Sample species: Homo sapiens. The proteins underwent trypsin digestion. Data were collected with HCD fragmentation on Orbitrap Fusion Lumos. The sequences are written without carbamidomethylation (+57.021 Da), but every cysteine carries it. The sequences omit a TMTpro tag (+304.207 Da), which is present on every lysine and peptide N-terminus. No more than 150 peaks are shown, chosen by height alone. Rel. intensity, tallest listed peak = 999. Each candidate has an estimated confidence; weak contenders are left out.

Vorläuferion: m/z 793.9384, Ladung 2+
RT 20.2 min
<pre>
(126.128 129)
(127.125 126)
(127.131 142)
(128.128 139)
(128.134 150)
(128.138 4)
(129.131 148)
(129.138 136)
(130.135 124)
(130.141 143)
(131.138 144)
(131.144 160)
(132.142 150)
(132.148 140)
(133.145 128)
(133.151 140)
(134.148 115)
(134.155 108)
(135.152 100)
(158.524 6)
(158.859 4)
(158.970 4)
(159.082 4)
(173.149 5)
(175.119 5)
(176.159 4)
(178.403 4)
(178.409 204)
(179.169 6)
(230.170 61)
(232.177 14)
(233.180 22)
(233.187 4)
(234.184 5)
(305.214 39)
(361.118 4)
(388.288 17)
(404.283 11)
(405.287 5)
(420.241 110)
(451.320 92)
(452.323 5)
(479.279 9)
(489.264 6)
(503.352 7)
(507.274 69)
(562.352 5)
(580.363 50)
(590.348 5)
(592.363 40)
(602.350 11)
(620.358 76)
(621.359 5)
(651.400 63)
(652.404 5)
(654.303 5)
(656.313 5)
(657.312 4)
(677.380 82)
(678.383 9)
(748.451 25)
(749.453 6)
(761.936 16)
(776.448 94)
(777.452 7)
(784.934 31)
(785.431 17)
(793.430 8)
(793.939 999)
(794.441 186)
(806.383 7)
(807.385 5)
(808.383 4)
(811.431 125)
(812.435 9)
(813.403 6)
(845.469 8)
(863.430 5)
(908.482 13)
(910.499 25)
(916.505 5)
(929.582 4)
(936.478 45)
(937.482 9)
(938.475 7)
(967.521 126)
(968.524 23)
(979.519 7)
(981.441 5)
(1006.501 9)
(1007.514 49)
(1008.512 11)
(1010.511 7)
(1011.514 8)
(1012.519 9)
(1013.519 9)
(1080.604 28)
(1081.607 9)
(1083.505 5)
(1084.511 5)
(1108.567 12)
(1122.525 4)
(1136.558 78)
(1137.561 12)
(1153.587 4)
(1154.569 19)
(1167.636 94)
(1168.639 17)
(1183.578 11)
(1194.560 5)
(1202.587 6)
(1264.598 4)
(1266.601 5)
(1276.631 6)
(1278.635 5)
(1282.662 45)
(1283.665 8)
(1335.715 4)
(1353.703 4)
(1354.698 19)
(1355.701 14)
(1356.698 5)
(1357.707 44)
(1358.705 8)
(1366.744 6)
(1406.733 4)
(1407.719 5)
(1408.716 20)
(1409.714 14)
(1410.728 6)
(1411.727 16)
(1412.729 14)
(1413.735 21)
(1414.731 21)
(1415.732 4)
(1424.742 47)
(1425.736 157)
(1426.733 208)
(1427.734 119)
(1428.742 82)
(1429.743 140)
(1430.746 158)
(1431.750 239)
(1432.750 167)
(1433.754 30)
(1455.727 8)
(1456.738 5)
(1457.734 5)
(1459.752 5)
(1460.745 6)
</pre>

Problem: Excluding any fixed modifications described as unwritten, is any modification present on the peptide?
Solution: No.

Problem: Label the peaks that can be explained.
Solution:
precursor^2	793.939
precursor^2 iso1	794.441
reporter	131.144
reporter	128.134
reporter	132.142
reporter	129.131
reporter	131.138
reporter	130.141
reporter	127.131
reporter	133.151
reporter	132.148
reporter	128.128
reporter	129.138
reporter	126.128
reporter	133.145
y6	967.521
reporter	127.125
y4	811.431
reporter	130.135
reporter	134.148
b1	420.241
reporter	134.155
reporter	135.152
b5	776.448
y8	1167.636
y1	451.320
b4	677.380
b8	1136.558
b3	620.358
b2	507.274
y3	651.400
y2	580.363
b7	1007.514
b6	936.478
a3	592.363
whole tag	305.214
precursor-H2O^2	784.934
y7	1080.604
y5	910.499
a5	748.451
y6 iso1	968.524
y8 iso1	1168.639
precursor-H2O^2 iso1	785.431
a6	908.482
b8 iso1	1137.561
a8	1108.567
b7 iso1	1008.512
b3-H2O	602.350
b4 iso1	678.383
a2	479.279
b6 iso1	937.482
y7 iso1	1081.607
y4 iso1	812.435
a7	979.519
b5 iso1	777.452
b2-H2O	489.264
a5 iso1	749.453
y2-H2O	562.352
y3 iso1	652.404
y1 iso1	452.323
b3 iso1	621.359
int(CAE)	361.118
reporter	128.138

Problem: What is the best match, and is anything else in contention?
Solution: DSIGVCAEK (99%)

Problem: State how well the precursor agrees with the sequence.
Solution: Calculated m/z 793.9388 implies an error of -0.5 ppm.

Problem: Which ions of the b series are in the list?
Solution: b1, b2, b3, b4, b5, b6, b7 and b8.

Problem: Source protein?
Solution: Cytokine receptor-like factor 3 (CRLF3, Q8IUI8), residues 331 to 339.